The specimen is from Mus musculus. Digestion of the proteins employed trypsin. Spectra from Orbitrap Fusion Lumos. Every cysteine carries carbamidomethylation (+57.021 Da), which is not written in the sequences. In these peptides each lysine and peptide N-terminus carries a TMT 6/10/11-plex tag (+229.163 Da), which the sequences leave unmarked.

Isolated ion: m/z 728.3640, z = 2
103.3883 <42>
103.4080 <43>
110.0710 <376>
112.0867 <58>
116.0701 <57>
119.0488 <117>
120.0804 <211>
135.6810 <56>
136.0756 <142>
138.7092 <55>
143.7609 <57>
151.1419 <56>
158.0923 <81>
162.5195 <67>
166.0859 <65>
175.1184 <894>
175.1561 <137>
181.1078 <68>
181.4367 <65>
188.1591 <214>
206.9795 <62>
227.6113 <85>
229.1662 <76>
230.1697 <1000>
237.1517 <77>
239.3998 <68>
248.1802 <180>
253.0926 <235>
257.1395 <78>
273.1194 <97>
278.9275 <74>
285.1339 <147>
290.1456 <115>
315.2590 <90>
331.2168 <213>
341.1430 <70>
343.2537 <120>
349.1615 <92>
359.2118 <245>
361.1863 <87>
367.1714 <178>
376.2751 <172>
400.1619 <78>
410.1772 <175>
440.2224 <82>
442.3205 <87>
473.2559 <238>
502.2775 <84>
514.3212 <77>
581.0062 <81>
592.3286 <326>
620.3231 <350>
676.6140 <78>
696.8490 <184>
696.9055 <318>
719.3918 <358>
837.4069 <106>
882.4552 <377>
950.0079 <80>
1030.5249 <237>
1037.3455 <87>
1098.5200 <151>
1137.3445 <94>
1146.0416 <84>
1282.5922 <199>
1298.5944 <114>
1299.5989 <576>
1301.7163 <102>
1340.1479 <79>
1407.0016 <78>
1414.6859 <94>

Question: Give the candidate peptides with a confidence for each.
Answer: ENFVYFHDR [firm, 99%]

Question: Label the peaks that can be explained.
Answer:
mz,ion
110.07,H immonium
112.09,R-NH3 immonium
120.08,F immonium
136.08,Y immonium
158.09,y1-NH3
175.12,y1
230.17,tag ion
273.12,y2-NH3
290.15,y2
331.22,a1
359.21,b1
361.19,int NFV
400.16,int FHD
410.18,y3-NH3
473.26,b2
592.33,a3
620.32,b3
719.39,b4
882.46,b5

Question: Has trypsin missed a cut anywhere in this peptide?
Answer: Missed cleavages: none.

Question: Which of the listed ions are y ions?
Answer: y1 and y2.